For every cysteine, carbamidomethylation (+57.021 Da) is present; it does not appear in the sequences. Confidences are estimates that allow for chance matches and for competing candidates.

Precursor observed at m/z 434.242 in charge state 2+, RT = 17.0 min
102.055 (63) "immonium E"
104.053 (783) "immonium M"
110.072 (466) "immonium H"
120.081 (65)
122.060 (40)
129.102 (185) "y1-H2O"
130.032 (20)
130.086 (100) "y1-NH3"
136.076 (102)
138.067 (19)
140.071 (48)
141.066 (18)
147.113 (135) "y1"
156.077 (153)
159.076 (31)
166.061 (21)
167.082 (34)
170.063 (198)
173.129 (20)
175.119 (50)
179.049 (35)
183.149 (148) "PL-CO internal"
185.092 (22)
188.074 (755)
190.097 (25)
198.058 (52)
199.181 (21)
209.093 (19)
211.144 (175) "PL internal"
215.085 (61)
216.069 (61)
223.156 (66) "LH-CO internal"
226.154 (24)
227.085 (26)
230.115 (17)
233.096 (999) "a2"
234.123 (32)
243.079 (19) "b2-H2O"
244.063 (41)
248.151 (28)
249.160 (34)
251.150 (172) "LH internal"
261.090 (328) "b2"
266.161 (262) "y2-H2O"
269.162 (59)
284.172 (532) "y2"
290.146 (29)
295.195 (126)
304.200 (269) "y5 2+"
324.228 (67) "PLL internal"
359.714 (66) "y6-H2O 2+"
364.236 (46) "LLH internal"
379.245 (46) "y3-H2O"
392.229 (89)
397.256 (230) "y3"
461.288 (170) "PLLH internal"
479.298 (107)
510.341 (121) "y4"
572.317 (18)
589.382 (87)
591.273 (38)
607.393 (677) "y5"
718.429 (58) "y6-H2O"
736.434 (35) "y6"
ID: MEPLLHK
Confidence: almost certain
Elemental formula: C39H66N10O10S
Share of listed intensity explained: 70%
Bonds covered: 6 of 6
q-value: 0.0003
Precursor neutral mass: 866.469 Da
Residues the ladder does not order: none

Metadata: The protease here was trypsin. Mass spectrometer: Q Exactive HF. Fragmentation method: HCD.